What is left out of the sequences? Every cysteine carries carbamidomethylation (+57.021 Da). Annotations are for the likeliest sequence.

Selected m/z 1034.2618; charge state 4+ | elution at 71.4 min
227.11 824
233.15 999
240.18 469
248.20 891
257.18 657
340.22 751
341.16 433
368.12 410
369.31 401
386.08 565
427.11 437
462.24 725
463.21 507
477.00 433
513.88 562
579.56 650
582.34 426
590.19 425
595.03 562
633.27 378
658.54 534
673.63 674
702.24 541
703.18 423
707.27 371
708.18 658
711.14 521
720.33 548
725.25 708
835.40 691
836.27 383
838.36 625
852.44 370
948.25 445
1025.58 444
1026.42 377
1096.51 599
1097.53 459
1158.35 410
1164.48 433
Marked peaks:
248.20  y(2)
462.24  y(4)
720.33  y(6)
835.40  y(7)
1164.48  y(10)
257.18  b(2)
386.08  b(3)
725.25  b(6)
838.36  b(7)
368.12  b(3)-H2O
707.27  b(6)-H2O
1096.51  b(9) or y(19) 2+
836.27  y(7) iso1
Best match: QQEPEILEEWDPEFGDRLTQLVFIGTDLDEETITK
Estimated confidence: 90%
Calculated monoisotopic mass: 4133.0005 Da | Cleavages seen: 9 of 34 | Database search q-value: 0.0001 | Protein: Zinc chaperone YciC (yciC, P94400) | Taxon: Bacillus subtilis | Order not fixed by the main ion series: P4-I6, E8-G25, T26-L28, T32-I33, T34-K35

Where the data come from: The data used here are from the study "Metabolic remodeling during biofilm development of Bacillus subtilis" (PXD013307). The sample comes from Bacillus subtilis subsp. subtilis NCIB 3610 = ATCC 6051 = DSM 10. The sample: strain: NCIB 3610; material: pellicle biofilm cells; time: 32 h. The proteins had been digested by trypsin. The fragments were produced by HCD. The fragment scans are low resolution (about ±0.5 m/z).